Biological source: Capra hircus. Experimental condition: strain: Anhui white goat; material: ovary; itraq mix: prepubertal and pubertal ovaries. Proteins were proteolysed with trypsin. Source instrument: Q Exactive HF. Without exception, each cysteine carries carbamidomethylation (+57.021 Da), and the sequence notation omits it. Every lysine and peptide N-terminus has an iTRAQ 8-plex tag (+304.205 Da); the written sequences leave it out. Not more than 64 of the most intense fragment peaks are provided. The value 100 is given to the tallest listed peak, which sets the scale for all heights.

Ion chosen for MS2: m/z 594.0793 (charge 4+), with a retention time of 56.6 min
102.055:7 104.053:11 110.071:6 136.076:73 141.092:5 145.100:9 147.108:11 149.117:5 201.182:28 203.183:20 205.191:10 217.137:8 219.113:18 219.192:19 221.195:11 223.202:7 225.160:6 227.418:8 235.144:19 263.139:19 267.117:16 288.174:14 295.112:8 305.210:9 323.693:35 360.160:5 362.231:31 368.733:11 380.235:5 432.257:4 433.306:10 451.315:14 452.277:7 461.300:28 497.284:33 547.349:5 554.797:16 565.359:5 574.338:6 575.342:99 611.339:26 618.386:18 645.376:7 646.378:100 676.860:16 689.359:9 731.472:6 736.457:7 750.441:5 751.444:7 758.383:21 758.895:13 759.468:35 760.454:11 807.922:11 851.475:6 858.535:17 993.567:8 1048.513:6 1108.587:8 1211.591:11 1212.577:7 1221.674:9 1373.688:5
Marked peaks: 102.055 imm. E, 104.053 imm. M, 136.076 imm. Y, 235.144 int VY-CO, 263.139 int VY, 267.117 int YM-CO, 295.112 int YM, 305.210 intact tag, 360.160 int MID, 362.231 b1, 368.733 y3++, 433.306 a2, 451.315 y1, 461.300 b2, 497.284 y6++, 547.349 a3, 554.797 y7++, 575.342 b3, 611.339 y8++, 618.386 a4, 646.378 b4, 676.860 y9++, 731.472 a5, 736.457 y3, 758.383 y10++, 759.468 b5, 807.922 y11++, 851.475 y4, 858.535 b6, 993.567 y6, 1108.587 y7, 1221.674 y8
Best match: GVNAIVYMIDAADREK, firm
Mods: only the fixed ones
Molecular formula: C90[13C]14H173N27[15N]2O31S
Explained intensity: 68%
Measured neutral mass: 2372.288 Da
Order not shown by the fragments: R14-E15